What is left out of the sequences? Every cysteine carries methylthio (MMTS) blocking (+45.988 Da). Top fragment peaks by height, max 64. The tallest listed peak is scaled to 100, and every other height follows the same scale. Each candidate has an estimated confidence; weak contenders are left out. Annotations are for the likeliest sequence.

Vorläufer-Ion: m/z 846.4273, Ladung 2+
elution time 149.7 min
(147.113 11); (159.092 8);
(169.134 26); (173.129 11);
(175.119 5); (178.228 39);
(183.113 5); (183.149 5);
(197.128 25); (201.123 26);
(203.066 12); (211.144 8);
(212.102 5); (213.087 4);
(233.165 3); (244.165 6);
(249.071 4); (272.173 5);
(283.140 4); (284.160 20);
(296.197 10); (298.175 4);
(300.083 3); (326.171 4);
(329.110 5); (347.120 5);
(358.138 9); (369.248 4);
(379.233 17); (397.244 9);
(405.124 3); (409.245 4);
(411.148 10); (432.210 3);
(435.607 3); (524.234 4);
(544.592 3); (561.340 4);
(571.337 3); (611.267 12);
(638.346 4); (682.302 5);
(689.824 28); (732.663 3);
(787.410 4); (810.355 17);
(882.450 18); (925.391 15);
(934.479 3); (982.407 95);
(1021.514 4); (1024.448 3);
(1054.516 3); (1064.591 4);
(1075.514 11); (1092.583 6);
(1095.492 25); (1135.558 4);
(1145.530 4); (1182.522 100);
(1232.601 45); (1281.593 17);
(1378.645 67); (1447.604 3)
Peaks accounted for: 175.119 [y1 +R] | 411.148 [y3 +SC] | 524.234 [y4 +I] | 611.267 [y5 +S] | 682.302 [y6 +A] | 810.355 [y7 +Q] | 925.391 [y8 +D] | 982.407 [y9 +G] | 1095.492 [y10 +L] | 1182.522 [y11 +S] | 1281.593 [y12 +V] | 1378.645 [y13 +P] | 689.824 [y13^2+] | 201.123 [b2 +LS] | 183.113 [b2-H2O] | 296.197 [b3-H2O] | 173.129 [a2] | 169.134 [internal PV-CO] | 183.149 [internal LP-CO] | 197.128 [internal PV] | 211.144 [internal LP] | 284.160 [internal PVS] | 298.175 [internal SLP] | 397.244 [internal SLPV]
Shortlist:
1) LSLPVSLGDQASISCR (confident)
Modifications: only the fixed ones | Theoretical neutral mass: 1690.8382 Da | Matched intensity: 65% | Precursor neutral mass: 1690.840 Da | Specificity: one end was not made by the enzyme | Residues whose order the peaks leave open: L1-S2, S14-C15

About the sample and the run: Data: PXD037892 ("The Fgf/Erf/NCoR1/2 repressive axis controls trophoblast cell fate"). The sample analysed here came from Mus musculus. Recorded for this sample: strain: TSGFP trophoblast stem cell line; material: trophoblast stem cells; genotype: Tbl1x-3xFlag overexpression; treatment: PD0325901; dose: 3 µM; extract: anti-FLAG co-immunoprecipitation of nuclear extract, on-bead digest; method: Orbitrap Fusion Lumos. Digest: trypsin. Frag. method: HCD.